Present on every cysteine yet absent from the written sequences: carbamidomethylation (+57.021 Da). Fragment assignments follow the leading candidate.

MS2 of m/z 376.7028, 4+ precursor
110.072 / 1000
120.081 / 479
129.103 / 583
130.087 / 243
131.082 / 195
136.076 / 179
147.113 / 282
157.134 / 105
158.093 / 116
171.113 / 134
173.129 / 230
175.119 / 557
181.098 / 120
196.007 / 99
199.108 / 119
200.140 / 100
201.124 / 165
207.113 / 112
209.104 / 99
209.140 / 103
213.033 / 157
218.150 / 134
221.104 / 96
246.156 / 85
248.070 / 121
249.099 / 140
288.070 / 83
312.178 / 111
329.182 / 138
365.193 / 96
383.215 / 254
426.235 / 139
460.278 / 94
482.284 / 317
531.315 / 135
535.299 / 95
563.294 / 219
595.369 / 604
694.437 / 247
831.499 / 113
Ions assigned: 175.119 y1 +R, 312.178 y2 +H, 383.215 y3 +A, 482.284 y4 +V, 595.369 y5 +L, 694.437 y6 +V, 831.499 y7 +H, 248.070 b2 +SC, 158.093 y1-NH3, 171.113 internal-VA, 173.129 internal-TV-CO, 181.098 internal-PT-H2O, 199.108 internal-PT, 201.124 internal-TV, 209.104 internal-AH, 329.182 internal-TVQ, 365.193 internal-VQH, 426.235 internal-PTVQ, 563.294 internal-PTVQH, 110.072 imm(H)
Proposed sequence: SCPTVQHVLVAHR
Est. probability: 0.99
Modified residues: only the fixed ones | Calculated mass: 1502.7776 Da | Error: +3.0 ppm | Bond coverage: 8 of 12 | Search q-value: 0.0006 | Source protein: Acetyl-coenzyme A synthetase 2-like, mitochondrial (Acss1, Q99NB1) | Location: 234-246 | Measured neutral mass: 1502.782 Da

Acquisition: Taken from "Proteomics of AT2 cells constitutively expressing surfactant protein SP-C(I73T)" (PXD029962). Sample organism: Mus musculus. The sample: strain: C57BL/6J; material: isolated lung alveolar type 2 cells; genotype: Sftpc I73T knock-in with Emc3 deletion in AT2 cells (I73T/CreERT;Emc3 flox/flox). Protein cleavage by trypsin. The spectra come from Q Exactive HF, and fragmentation was by HCD.